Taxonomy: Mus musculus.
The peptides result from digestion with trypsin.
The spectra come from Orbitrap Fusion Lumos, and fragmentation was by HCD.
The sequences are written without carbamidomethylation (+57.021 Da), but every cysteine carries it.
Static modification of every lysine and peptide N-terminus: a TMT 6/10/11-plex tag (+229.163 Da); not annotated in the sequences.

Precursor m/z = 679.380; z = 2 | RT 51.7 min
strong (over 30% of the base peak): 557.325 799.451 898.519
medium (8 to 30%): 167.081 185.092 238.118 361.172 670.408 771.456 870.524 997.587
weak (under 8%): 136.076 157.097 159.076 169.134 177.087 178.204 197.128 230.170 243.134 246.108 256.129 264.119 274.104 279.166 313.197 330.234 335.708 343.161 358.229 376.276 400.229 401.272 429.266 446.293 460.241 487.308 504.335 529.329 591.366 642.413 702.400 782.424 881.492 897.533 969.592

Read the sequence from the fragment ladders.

For precursor m/z 679.380 and charge 2+: neutral mass 1356.745 Da.

In the y series, reading runs from the C-terminus and begins at water plus a proton (19.018):
y2 177.087: +158.069 = a mass that would fit A + S, or G + T
y3 264.119: +87.032 = S
y4 361.172: +97.053 = P
y5 460.241: +99.069 = V
Subtract the last y ion from the whole peptide (MH+): 897.51 = an unresolved gap

Start at 1.007 (a proton) and follow the b series from the N-terminus:
b1 358.229: +357.222 = Q with the terminal +229.16
b2 429.266: +71.037 = A
b3 557.325: +128.059 = Q
b4 670.408: +113.083 = L/I
b5 799.451: +129.043 = E
b6 898.519: +99.068 = V
b7 997.587: +99.068 = V

From these steps alone: QAQLEVVPS[158.069 Da]. Mass does not tell L from I, so L stands for either.

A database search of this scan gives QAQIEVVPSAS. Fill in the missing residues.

158.069 Da is AS, whose residues add up to 158.069.
Its calculated mass is 1356.745 Da, and the precursor gives 1356.745.

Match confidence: 99%
What each peak is: [(177.087, "y2"), (264.119, "y3"), (361.172, "y4"), (460.241, "y5"), (358.229, "b1"), (429.266, "b2"), (557.325, "b3"), (670.408, "b4"), (799.451, "b5"), (898.519, "b6"), (997.587, "b7"), (159.076, "y2-H2O"), (246.108, "y3-H2O"), (343.161, "y4-H2O"), (782.424, "b5-NH3"), (881.492, "b6-NH3"), (330.234, "a1"), (401.272, "a2"), (529.329, "a3"), (642.413, "a4"), (771.456, "a5"), (870.524, "a6"), (969.592, "a7"), (157.097, "int(PS-CO)"), (167.081, "int(PS-H2O)"), (169.134, "int(VP-CO)"), (185.092, "int(PS)"), (197.128, "int(VP)"), (238.118, "int(PSA-H2O)"), (243.134, "int(IE)"), (256.129, "int(PSA)"), (230.170, "tag ion")]